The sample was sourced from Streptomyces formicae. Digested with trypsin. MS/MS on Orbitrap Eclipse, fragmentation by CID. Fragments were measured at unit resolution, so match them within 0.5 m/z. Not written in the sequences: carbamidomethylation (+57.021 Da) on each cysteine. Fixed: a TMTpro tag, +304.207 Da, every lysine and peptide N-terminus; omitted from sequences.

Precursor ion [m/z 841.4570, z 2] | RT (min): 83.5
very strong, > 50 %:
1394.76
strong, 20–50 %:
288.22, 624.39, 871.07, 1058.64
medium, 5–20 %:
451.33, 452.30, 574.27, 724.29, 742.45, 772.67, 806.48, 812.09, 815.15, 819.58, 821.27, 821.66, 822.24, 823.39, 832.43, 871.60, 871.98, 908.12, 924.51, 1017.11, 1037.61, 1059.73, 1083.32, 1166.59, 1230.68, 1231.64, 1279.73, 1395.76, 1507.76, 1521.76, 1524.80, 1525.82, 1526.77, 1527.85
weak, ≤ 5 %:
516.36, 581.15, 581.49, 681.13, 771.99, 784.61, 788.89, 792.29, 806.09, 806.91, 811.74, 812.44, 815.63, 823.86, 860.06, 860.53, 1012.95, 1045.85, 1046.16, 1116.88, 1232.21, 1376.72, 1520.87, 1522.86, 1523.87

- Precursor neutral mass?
  Neutral mass: 1680.899 Da; formula: (m/z − 1.00728) × 2.

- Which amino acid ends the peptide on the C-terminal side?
  R (arginine).

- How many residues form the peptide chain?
  13 residues in total.

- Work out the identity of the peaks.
  288.22: y(2) | 516.36: y(4) | 1058.64: y(10) | 1230.68: y(12) | 452.30: b(1) | 624.39: b(3) | 823.39: b(6) | 924.51: b(7) | 1037.61: b(8) | 1166.59: b(9) | 1279.73: b(10) | 1394.76: b(11) | 1507.76: b(12) | 806.48: b(6)-NH3 | 1376.72: b(11)-H2O | 832.43: parent-H2O++ | 1059.73: y(10) 13C | 1231.64: y(12) 13C | 1395.76: b(11) 13C

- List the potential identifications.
  FGDGAATLEIDIR, near certain, 99%

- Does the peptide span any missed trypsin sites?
  No missed sites.

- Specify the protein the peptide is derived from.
  Medium/long-chain acyl-CoA thioesterase YigI (KY5_6622, A0A291QIM2), residues 45 to 57.